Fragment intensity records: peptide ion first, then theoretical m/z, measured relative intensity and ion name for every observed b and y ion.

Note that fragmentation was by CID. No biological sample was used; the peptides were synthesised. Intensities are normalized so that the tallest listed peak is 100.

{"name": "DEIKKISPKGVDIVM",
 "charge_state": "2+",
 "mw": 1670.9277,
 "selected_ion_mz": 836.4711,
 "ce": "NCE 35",
 "peakList": [[245.0768,2,"b_2"],[249.1267,1,"y_2"],[358.1609,2,"b_3"],[362.2108,1,"y_3"],[381.2149,1,"y_7^2+"],[429.7413,1,"y_8^2+"],[456.2635,1,"b_8^2+"],[473.2573,1,"y_9^2+"],[477.2377,1,"y_4"],[486.2558,1,"b_4"],[520.3110,1,"b_9^2+"],[529.7994,1,"y_10^2+"],[548.8217,1,"b_10^2+"],[576.3062,1,"y_5"],[593.8469,1,"y_11^2+"],[598.3559,5,"b_11^2+"],[614.3508,6,"b_5"],[633.3276,1,"y_6"],[655.8694,15,"b_12^2+"],[657.8943,3,"y_12^2+"],[712.4114,43,"b_13^2+"],[714.4363,11,"y_13^2+"],[727.4349,14,"b_6"],[761.9456,100,"b_14^2+"],[778.9576,7,"y_14^2+"],[814.4669,12,"b_7"],[858.4753,10,"y_8"],[911.5197,1,"b_8"],[945.5074,17,"y_9"],[1039.6146,7,"b_9"],[1058.5914,13,"y_10"],[1096.6361,1,"b_10"],[1186.6864,12,"y_11"],[1195.7045,5,"b_11"],[1310.7314,5,"b_12"],[1314.7814,2,"y_12"],[1423.8156,3,"b_13"],[1427.8655,1,"y_13"],[1522.8839,1,"b_14"]]}

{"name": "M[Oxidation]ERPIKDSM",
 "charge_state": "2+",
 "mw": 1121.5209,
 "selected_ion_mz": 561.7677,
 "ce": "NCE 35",
 "peakList": [[237.0903,10,"y_2"],[277.0853,7,"b_2"],[297.1518,7,"y_5^2+"],[322.1653,1,"b_5^2+"],[345.6782,1,"y_6^2+"],[352.1173,5,"y_3"],[386.2127,6,"b_6^2+"],[423.7287,10,"y_7^2+"],[433.1864,16,"b_3"],[443.7262,50,"b_7^2+"],[480.2122,27,"y_4"],[487.2422,44,"b_8^2+"],[488.2500,5,"y_8^2+"],[530.2391,100,"b_4"],[593.2963,1,"y_5"],[643.3232,32,"b_5"],[690.3491,9,"y_6"],[771.4182,32,"b_6"],[846.4502,8,"y_7"],[886.4451,15,"b_7"],[973.4772,2,"b_8"],[975.4928,1,"y_8"]]}

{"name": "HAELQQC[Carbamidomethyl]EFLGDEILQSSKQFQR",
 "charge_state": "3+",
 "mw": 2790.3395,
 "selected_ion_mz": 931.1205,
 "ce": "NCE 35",
 "peakList": [[290.1479,1,"b_5^2+"],[303.1775,3,"y_2"],[338.1459,6,"b_3"],[354.1772,1,"b_6^2+"],[397.2194,2,"y_6^2+"],[434.1925,3,"b_7^2+"],[440.7354,2,"y_7^2+"],[450.2459,9,"y_3"],[451.2299,12,"b_4"],[561.3067,17,"y_9^2+"],[572.2480,9,"b_9^2+"],[578.3045,18,"y_4"],[579.2885,18,"b_5"],[617.8488,4,"y_10^2+"],[657.3008,9,"b_11^2+"],[682.3701,20,"y_11^2+"],[706.3995,16,"y_5"],[707.3471,14,"b_6"],[768.3943,19,"y_13^2+"],[793.4315,27,"y_6"],[824.9363,23,"y_14^2+"],[867.3777,58,"b_7"],[880.4636,47,"y_7"],[892.4196,11,"b_15^2+"],[956.4489,5,"b_16^2+"],[962.9918,10,"y_16^2+"],[996.4203,15,"b_8"],[1008.5221,32,"y_8"],[1043.0071,19,"y_17^2+"],[1043.4810,18,"b_18^2+"],[1107.0364,34,"y_18^2+"],[1107.5284,34,"b_19^2+"],[1121.6062,30,"y_9"],[1143.4888,18,"b_9"],[1171.0657,16,"y_19^2+"],[1171.5577,31,"b_20^2+"],[1227.6078,70,"y_20^2+"],[1234.6902,7,"y_10"],[1245.0919,6,"b_21^2+"],[1256.5729,23,"b_10"],[1292.1290,100,"y_21^2+"],[1309.1212,12,"b_22^2+"],[1313.5942,7,"b_11"],[1327.6476,34,"y_22^2+"],[1363.7328,8,"y_11"],[1428.6212,9,"b_12"],[1478.7598,3,"y_12"],[1535.7812,4,"y_13"],[1557.6638,11,"b_13"],[1648.8654,1,"y_14"],[1670.7479,6,"b_14"],[1783.8319,3,"b_15"],[1795.9337,2,"y_15"],[1911.8905,1,"b_16"],[1924.9763,1,"y_16"]]}

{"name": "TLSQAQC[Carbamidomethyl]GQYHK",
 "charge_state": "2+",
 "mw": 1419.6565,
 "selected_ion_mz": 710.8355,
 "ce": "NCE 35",
 "peakList": [[215.1390,2,"b_2"],[284.1717,1,"y_2"],[302.1711,2,"b_3"],[396.6765,3,"y_6^2+"],[430.2296,2,"b_4"],[447.2350,6,"y_3"],[460.7058,3,"y_7^2+"],[496.2244,10,"y_8^2+"],[501.2667,6,"b_5"],[560.2537,9,"y_9^2+"],[575.2936,4,"y_4"],[603.7697,100,"y_10^2+"],[629.3253,11,"b_6"],[637.7828,2,"b_11^2+"],[660.3117,11,"y_11^2+"],[789.3560,1,"b_7"],[792.3458,19,"y_6"],[846.3774,2,"b_8"],[920.4043,17,"y_7"],[974.4360,6,"b_9"],[991.4414,18,"y_8"],[1119.5000,7,"y_9"],[1137.4994,2,"b_10"],[1206.5320,20,"y_10"],[1274.5582,12,"b_11"],[1319.6161,1,"y_11"]]}

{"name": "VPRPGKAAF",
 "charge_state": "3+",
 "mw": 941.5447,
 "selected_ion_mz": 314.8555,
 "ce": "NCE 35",
 "peakList": [[166.0863,1,"y_1"],[177.1184,1,"b_3^2+"],[197.1284,1,"b_2"],[225.6448,1,"b_4^2+"],[237.1234,1,"y_2"],[254.1555,1,"b_5^2+"],[295.6685,1,"y_6^2+"],[308.1605,1,"y_3"],[353.2296,1,"b_3"],[353.7216,1,"b_7^2+"],[373.7190,3,"y_7^2+"],[389.2401,1,"b_8^2+"],[422.2454,100,"y_8^2+"],[436.2554,1,"y_4"],[450.2823,1,"b_4"],[493.2769,1,"y_5"],[507.3038,1,"b_5"],[590.3297,1,"y_6"]]}

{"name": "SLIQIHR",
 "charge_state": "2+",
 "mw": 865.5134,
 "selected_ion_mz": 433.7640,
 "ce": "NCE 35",
 "peakList": [[175.1190,15,"y_1"],[201.1234,32,"b_2"],[277.1639,2,"y_4^2+"],[312.1779,30,"y_2"],[314.2074,12,"b_3"],[333.7059,100,"y_5^2+"],[390.2480,8,"y_6^2+"],[425.2619,74,"y_3"],[442.2660,5,"b_4"],[553.3205,88,"y_4"],[555.3501,9,"b_5"],[666.4045,62,"y_5"],[692.4090,18,"b_6"],[779.4886,1,"y_6"]]}

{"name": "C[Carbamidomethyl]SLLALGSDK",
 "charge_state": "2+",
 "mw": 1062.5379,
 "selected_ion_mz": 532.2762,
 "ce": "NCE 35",
 "peakList": [[248.0699,16,"b_2"],[260.1423,1,"y_5^2+"],[262.1397,3,"y_2"],[295.6609,1,"y_6^2+"],[349.1718,7,"y_3"],[352.2029,1,"y_7^2+"],[361.1540,51,"b_3"],[406.1932,47,"y_4"],[408.7449,2,"y_8^2+"],[452.2609,1,"y_9^2+"],[474.2381,20,"b_4"],[519.2773,45,"y_5"],[545.2752,9,"b_5"],[590.3144,100,"y_6"],[658.3593,13,"b_6"],[703.3985,85,"y_7"],[715.3807,4,"b_7"],[802.4128,2,"b_8"],[816.4825,59,"y_8"],[903.5146,7,"y_9"],[917.4397,4,"b_9"]]}

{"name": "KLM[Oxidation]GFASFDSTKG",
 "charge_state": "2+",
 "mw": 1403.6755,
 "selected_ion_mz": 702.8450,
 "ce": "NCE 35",
 "peakList": [[204.1343,5,"y_2"],[242.1863,4,"b_2"],[305.1819,8,"y_3"],[371.1743,5,"y_7^2+"],[376.1940,2,"b_7^2+"],[389.2217,7,"b_3"],[392.2140,53,"y_4"],[406.6929,1,"y_8^2+"],[446.2432,5,"b_4"],[480.2271,1,"y_9^2+"],[507.2409,15,"y_5"],[507.2417,15,"b_9^2+"],[508.7378,1,"y_10^2+"],[582.2555,7,"y_11^2+"],[593.3116,20,"b_5"],[601.2816,3,"b_11^2+"],[638.7975,33,"y_12^2+"],[654.3093,14,"y_6"],[664.3487,36,"b_6"],[665.3290,17,"b_12^2+"],[741.3414,22,"y_7"],[751.3807,17,"b_7"],[812.3785,29,"y_8"],[898.4492,17,"b_8"],[959.4469,9,"y_9"],[1013.4761,100,"b_9"],[1016.4683,52,"y_10"],[1100.5081,39,"b_10"],[1163.5038,40,"y_11"],[1201.5558,87,"b_11"],[1276.5878,26,"y_12"],[1329.6508,1,"b_12"]]}

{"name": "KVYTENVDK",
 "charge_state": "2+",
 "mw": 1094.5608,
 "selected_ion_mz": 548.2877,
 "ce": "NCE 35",
 "peakList": [[228.1707,7,"b_2"],[238.1292,1,"y_4^2+"],[262.1397,7,"y_2"],[311.1658,1,"b_5^2+"],[353.1743,1,"y_6^2+"],[361.2082,2,"y_3"],[368.1872,1,"b_6^2+"],[391.2340,5,"b_3"],[434.7060,2,"y_7^2+"],[475.2349,17,"b_8^2+"],[475.2511,17,"y_4"],[484.2402,5,"y_8^2+"],[492.2816,3,"b_4"],[604.2937,8,"y_5"],[621.3243,6,"b_5"],[705.3414,20,"y_6"],[735.3672,2,"b_6"],[834.4356,8,"b_7"],[868.4047,100,"y_7"],[949.4625,23,"b_8"],[967.4731,65,"y_8"]]}

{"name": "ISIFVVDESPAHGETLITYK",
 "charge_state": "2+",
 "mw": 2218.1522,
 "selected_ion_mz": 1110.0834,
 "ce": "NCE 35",
 "peakList": [[310.1761,1,"y_2"],[411.2238,18,"y_3"],[461.2758,3,"b_4"],[524.3079,8,"y_4"],[560.3442,9,"b_5"],[615.3299,2,"y_11^2+"],[637.3920,7,"y_5"],[648.3351,2,"b_12^2+"],[659.4127,5,"b_6"],[723.3672,5,"y_13^2+"],[738.4396,10,"y_6"],[741.3672,8,"b_14^2+"],[774.4396,9,"b_7"],[780.8807,10,"y_14^2+"],[791.8910,6,"b_15^2+"],[830.4149,12,"y_15^2+"],[848.4330,7,"b_16^2+"],[867.4822,5,"y_7"],[879.9491,23,"y_16^2+"],[903.4822,6,"b_8"],[924.5037,35,"y_8"],[953.4833,25,"y_17^2+"],[955.4989,4,"b_18^2+"],[990.5142,7,"b_9"],[1010.0253,12,"y_18^2+"],[1053.5413,16,"y_19^2+"],[1061.5626,26,"y_9"],[1087.5670,25,"b_10"],[1132.5997,7,"y_10"],[1158.6041,3,"b_11"],[1229.6525,100,"y_11"],[1295.6631,24,"b_12"],[1316.6844,61,"y_12"],[1352.6844,2,"b_13"],[1445.7271,42,"y_13"],[1481.7271,12,"b_14"],[1560.7540,46,"y_14"],[1582.7748,5,"b_15"],[1659.8224,34,"y_15"],[1695.8589,13,"b_16"],[1758.8909,7,"y_16"],[1808.9429,33,"b_17"],[1905.9592,3,"y_17"],[1909.9906,6,"b_18"]]}

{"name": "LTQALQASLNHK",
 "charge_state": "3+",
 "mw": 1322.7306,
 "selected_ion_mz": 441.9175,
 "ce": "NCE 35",
 "peakList": [[147.1128,1,"y_1"],[215.1390,9,"b_2"],[256.1530,1,"y_4^2+"],[284.1717,1,"y_2"],[299.6690,1,"y_5^2+"],[335.1876,1,"y_6^2+"],[343.1976,1,"b_3"],[398.2146,2,"y_3"],[399.2169,2,"y_7^2+"],[414.2347,2,"b_4"],[455.7589,3,"y_8^2+"],[491.2774,11,"y_9^2+"],[511.2987,2,"y_4"],[527.3188,1,"b_5"],[555.3067,100,"y_10^2+"],[589.3198,2,"b_11^2+"],[598.3307,5,"y_5"],[605.8306,37,"y_11^2+"],[655.3774,1,"b_6"],[669.3679,4,"y_6"],[726.4145,1,"b_7"],[797.4265,1,"y_7"],[813.4465,1,"b_8"],[910.5105,1,"y_8"],[981.5476,1,"y_9"]]}